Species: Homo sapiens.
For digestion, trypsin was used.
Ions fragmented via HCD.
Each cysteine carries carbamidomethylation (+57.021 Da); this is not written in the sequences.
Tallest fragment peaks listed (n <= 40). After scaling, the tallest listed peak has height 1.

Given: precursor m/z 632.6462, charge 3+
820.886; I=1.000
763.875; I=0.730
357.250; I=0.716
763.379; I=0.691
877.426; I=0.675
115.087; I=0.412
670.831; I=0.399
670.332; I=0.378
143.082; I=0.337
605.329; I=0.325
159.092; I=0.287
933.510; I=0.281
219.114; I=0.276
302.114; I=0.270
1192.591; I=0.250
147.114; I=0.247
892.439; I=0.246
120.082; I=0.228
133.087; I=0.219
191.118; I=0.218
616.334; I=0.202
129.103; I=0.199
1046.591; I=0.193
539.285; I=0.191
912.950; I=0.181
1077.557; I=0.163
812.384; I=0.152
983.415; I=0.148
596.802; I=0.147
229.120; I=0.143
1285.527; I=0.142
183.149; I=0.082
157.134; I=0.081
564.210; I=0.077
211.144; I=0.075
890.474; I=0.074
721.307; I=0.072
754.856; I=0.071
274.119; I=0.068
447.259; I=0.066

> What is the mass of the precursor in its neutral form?
By the relation M = (m/z − 1.00728) × 3, M is 1894.917 Da.

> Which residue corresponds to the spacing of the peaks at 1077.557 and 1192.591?
The distance between the peaks is 115.034, which fits the residue mass of aspartate (D), 115.027.

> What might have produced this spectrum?
AAIDWFDGKEFSGN(deam)PIK 99%

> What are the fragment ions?
y14^2+ at 820.89 | y13^2+ iso1 at 763.88 | y3 at 357.25 | y13^2+ at 763.38 | y15^2+ at 877.43 | a2 at 115.09 | y12^2+ iso1 at 670.83 | y12^2+ at 670.33 | b2 at 143.08 | Imm-W at 159.09 | int(DW) at 302.11 | y11 at 1192.59 | y1 at 147.11 | y8 at 892.44 | Imm-F at 120.08 | y6 at 616.33 | y1-18 at 129.10 | y10^2+ at 539.29 | y16^2+ at 912.95 | y10 at 1077.56 | y14-17^2+ at 812.38 | y11^2+ at 596.80 | int(ID) at 229.12 | int(PI-28) at 183.15 | int(DWFD) at 564.21 | int(PI) at 211.14 | y13-17^2+ at 754.86 | int(DW-28) at 274.12

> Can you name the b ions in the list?
b2.

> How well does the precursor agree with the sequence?
Against the calculated m/z of 632.6440, the error is +3.5 ppm.